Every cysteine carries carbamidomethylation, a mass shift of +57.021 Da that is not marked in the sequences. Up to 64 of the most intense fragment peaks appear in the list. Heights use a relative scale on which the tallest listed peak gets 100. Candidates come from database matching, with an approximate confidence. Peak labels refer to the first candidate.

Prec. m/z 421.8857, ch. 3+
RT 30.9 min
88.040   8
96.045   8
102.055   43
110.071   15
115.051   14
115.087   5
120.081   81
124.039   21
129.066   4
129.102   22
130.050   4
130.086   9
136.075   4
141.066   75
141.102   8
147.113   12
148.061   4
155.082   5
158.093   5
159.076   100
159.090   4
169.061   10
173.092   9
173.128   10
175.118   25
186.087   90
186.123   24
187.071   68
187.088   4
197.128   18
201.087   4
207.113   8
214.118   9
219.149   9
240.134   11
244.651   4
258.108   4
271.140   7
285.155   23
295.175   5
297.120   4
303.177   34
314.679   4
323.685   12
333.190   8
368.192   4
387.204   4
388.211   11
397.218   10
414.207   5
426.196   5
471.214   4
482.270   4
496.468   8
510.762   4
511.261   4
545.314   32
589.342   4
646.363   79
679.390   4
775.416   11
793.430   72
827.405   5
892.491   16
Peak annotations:
mz,ion
175.118,y1 +R
303.177,y2 +Q
545.314,y3 +K[GG]
646.363,y4 +T
323.685,y4++
793.430,y5 +F
397.218,y5++
892.491,y6 +V
187.071,b2 +GE
258.108,b3 +A
471.214,b5 +NV
158.093,y1-NH3
314.679,y4-H2O++
775.416,y5-H2O
388.211,y5-H2O++
169.061,b2-H2O
159.076,a2
173.092,int(EA-CO)
186.087,int(AN)
186.123,int(NV-CO)
201.087,int(EA)
214.118,int(NV)
285.155,int(ANV)
102.055,immonium E
120.081,immonium F
187.088,int(AN) iso1
Candidates, best first:
#1 GEANVFTK[GG]QR: firm, 99%
Modified residues: a diglycine remnant of ubiquitin on K8
Chemical formula: C53H86N18O18
Calculated mass: 1262.6367 Da
Error: -1.2 ppm
Matched intensity: 69%
Bond coverage: 8 of 9
Neutral mass: 1262.635 Da
Order not shown by the fragments: G1-E2

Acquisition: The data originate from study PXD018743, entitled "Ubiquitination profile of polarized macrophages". Taxon: Mus musculus. Experimental condition: material: macrophages; treatment: lipopolysaccharide; extract: K-ε-GG ubiquitin remnant peptide enrichment. Proteins were proteolysed with trypsin. Instrument used: Q Exactive. Fragmentation used: HCD.